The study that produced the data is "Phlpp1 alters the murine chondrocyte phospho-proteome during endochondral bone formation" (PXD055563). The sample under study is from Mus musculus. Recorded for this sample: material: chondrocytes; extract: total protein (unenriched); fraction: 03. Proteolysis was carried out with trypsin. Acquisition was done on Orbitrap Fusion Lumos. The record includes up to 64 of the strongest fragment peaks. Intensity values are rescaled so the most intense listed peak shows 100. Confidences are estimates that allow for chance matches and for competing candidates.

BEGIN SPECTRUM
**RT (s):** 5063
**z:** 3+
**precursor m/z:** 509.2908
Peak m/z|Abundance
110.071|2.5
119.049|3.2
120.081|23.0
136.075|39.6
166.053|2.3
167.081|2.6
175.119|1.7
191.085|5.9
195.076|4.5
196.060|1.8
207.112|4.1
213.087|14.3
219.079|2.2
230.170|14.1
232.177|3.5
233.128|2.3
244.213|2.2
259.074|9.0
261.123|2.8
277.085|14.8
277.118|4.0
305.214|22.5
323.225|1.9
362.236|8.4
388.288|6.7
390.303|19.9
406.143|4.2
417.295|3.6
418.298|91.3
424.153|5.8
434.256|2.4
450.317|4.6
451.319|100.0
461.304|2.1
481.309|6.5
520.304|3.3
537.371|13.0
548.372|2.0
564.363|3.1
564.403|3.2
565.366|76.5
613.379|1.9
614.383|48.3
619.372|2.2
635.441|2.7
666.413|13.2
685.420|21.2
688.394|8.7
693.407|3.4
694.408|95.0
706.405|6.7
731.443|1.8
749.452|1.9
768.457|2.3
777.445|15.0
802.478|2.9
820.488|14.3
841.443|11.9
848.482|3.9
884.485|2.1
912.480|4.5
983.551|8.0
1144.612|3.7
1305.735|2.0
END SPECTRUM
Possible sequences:
1. (tmtpro)-LFEM(ox)AYK(tmtpro) (confident)
Modifications: a TMTpro tag on the N-terminus, oxidation on M4 and a TMTpro tag on K7
Molecular formula: C59[13C]14H114N10[15N]4O18S
Mass error: -0.1 ppm
Matched intensity: 79%
Backbone bonds with an ion: 6 of 6
From protein: Stress-70 protein, mitochondrial (Hspa9, P38647)
Protein's organism: Mus musculus
Observed mass: 1524.851 Da
Order not fixed by the main ion series: none
Fragment matches: 451.319 (y1+); 614.383 (y2+); 685.420 (y3+); 418.298 (b1+); 565.366 (b2+); 694.408 (b3+); 841.443 (b4+); 912.480 (b5+); 768.457 (y4-CH4SO+); 777.445 (b4-CH4SO+); 848.482 (b5-CH4SO+); 390.303 (a1+); 537.371 (a2+); 666.413 (a3+); 884.485 (a5+); 191.085 (int(M(ox)A-CO)); 219.079 (int(M(ox)A)); 259.074 (int(EM(ox)-H2O)); 277.085 (int(EM(ox))); 277.118 (int(FE)); 406.143 (int(FEM(ox)-H2O)); 424.153 (int(FEM(ox))); 120.081 (Imm-F); 136.075 (Imm-Y); 305.214 (tag ion)